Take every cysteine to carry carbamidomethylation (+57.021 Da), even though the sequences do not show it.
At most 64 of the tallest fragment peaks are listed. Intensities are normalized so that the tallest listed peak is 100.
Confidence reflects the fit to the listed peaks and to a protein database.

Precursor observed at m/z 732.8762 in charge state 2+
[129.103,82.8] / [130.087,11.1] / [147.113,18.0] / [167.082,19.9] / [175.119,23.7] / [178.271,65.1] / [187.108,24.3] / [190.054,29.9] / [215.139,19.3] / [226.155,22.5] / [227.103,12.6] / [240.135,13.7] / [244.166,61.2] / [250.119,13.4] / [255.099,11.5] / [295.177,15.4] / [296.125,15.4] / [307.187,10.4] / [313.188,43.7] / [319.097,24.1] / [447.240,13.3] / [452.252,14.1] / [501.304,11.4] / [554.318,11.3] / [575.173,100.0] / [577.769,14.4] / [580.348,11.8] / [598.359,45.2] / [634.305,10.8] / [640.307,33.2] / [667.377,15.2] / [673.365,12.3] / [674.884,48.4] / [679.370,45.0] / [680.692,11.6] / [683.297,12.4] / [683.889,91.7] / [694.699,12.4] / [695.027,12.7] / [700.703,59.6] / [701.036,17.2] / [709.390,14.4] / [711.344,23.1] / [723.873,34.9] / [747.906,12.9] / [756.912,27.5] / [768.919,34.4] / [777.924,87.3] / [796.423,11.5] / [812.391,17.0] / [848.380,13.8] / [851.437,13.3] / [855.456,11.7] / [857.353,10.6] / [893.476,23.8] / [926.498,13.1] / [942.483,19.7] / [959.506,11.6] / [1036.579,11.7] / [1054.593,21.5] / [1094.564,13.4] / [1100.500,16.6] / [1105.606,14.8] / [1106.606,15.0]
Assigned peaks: {"y1 +K": 147.11, "y2 +P": 244.17, "y7": 851.44, "y9 +DK": 1094.56, "b7": 855.46, "b8 +A": 926.50, "b9 +K": 1054.59, "y1-H2O": 129.10, "y1-NH3": 130.09, "y2-H2O": 226.16, "y3-H3PO4": 313.19, "b6-H2O": 709.39, "b9-H2O": 1036.58, "a2": 215.14, "precursor-H3PO4 2+": 683.89, "precursor-H2O 2+": 723.87}
Possible identities: {"ELQDKLQAKS[Phospho]PK": 0.99}
PTMs: phosphorylation on S10; Elemental formula: C60H106N17O23P; Monoisotopic mass: 1463.7385 Da; Measured neutral mass: 1463.738 Da; Stretches of unproven order: E1-Q3, D4-K5, L6-Q7

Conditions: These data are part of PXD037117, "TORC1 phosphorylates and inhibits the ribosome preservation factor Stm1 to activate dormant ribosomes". Organisms in this study: Saccharomyces cerevisiae and Homo sapiens. Experimental condition: extract: phosphopeptides (Fe(III)-IMAC enrichment). Mass spectrometer: Orbitrap Fusion Lumos.